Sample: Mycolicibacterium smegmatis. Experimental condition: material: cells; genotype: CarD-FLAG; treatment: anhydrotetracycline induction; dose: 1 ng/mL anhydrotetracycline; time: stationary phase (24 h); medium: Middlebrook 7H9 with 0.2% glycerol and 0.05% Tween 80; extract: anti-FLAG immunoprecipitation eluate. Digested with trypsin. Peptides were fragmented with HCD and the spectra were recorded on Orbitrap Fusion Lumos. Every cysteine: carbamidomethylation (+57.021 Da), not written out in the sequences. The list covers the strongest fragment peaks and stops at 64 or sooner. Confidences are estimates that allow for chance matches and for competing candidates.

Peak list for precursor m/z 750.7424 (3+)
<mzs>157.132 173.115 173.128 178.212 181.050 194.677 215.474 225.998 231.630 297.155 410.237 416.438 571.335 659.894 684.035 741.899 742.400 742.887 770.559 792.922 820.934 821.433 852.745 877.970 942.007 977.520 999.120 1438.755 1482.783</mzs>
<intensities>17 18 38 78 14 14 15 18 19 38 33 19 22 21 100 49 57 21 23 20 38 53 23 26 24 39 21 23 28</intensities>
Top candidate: SIPAGALGTPEDIGHLAAFLATK
Estimated confidence: 0.60
Competing matches: anything else (confidence 0.40)
Observed mass: 2249.205 Da
Assignments: 173.128 [a2] | 571.335 [y11^2+] | 684.035 [y21^3+] | 741.899 [y14^2+] | 742.400 [y14^2+ isotope] | 820.934 [y16^2+] | 821.433 [y16^2+ isotope] | 1482.783 [y14]